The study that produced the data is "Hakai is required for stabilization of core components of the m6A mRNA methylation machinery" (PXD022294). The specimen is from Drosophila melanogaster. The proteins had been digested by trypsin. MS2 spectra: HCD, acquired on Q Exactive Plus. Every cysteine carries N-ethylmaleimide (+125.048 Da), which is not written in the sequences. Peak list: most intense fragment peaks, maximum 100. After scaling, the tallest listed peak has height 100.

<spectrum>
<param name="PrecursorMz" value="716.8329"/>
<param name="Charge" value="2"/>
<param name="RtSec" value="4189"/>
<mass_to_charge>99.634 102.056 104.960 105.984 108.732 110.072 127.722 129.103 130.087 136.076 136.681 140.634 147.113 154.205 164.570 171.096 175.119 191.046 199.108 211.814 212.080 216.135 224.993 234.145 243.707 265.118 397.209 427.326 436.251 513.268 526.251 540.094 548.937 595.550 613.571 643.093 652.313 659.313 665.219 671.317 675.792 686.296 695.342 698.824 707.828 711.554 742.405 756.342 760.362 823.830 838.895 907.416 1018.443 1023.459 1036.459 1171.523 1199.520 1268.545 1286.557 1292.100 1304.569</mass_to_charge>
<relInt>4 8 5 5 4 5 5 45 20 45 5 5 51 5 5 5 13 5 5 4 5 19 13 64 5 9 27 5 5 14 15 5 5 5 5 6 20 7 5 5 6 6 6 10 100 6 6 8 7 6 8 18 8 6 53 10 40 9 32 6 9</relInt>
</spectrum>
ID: EYDRLTEEYSK, firm
Modifications: none | Monoisotopic mass: 1431.6518 Da | Intensity explained: 74% | From protein: Endoplasmic reticulum transmembrane protein (Dmel\CG13887, Q9W0M4) | Residues: 203-213 | Protein's organism: Drosophila melanogaster | Precursor neutral mass: 1431.651 Da
Labelled peaks:
147.113: y1
234.145: y2
397.209: y3
526.251: y4
756.342: y6
513.268: y8++
652.313: y10++
907.416: b7
1036.459: b8
1199.520: b9
1286.557: b10
129.103: y1-H2O
130.087: y1-NH3
216.135: y2-H2O
659.313: b5-H2O
760.362: b6-H2O
1018.443: b8-H2O
1268.545: b10-H2O
102.056: a1
265.118: a2
1171.523: a9
707.828: precursor-H2O++
136.076: Y immonium